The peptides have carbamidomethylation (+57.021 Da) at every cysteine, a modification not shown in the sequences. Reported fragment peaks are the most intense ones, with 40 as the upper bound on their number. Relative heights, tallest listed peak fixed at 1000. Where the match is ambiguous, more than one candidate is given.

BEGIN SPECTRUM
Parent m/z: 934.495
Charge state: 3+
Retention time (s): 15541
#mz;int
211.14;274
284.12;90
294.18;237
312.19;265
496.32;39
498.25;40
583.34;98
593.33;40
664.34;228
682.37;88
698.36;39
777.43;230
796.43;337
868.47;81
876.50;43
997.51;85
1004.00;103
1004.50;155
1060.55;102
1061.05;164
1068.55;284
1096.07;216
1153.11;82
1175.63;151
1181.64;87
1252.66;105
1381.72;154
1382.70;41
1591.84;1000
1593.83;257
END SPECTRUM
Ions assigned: y(14)+ (1591.84), y(14)++ (796.43), y(9)+ (1068.55), internal PL (211.14), internal PLT (312.19), internal PLT-H2O (294.18), y(20)++ (1096.07), y(19)++ iso1 (1061.05), y(18)++ iso1 (1004.50), y(12)+ (1381.72), y(11)+ (1252.66), y(18)++ (1004.00), y(19)++ (1060.55), y(4)+ (583.34), b(3)+ (284.12), b(7)+ (682.37), y(10)+ (1181.64), y(8)+ (997.51), y(7)+ (868.47), b(5)+ (498.25), b(6)-H2O+ (593.33), y(5)+ (698.36)
Best match: GEPLTLALDATQPIEALAEAVDHWLK
Certainty: 99%
Chemical formula: C127H201N31O40
Calculated monoisotopic mass: 2800.4647 Da
Bond coverage: 14 of 25
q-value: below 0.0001
Protein match: Gluconokinase (gnuK, Q88HE4)
Taxon: Pseudomonas putida

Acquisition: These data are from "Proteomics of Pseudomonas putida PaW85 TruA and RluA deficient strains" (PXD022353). The sample material stems from Pseudomonas putida KT2440. Experimental condition: strain: PaW85 (KT2440 isogenic); material: whole cells; genotype: truA deletion; medium: M9 glucose + casamino acids; time: mid-log phase. Proteins were proteolysed with trypsin. For these measurements the instrument was LTQ Orbitrap XL.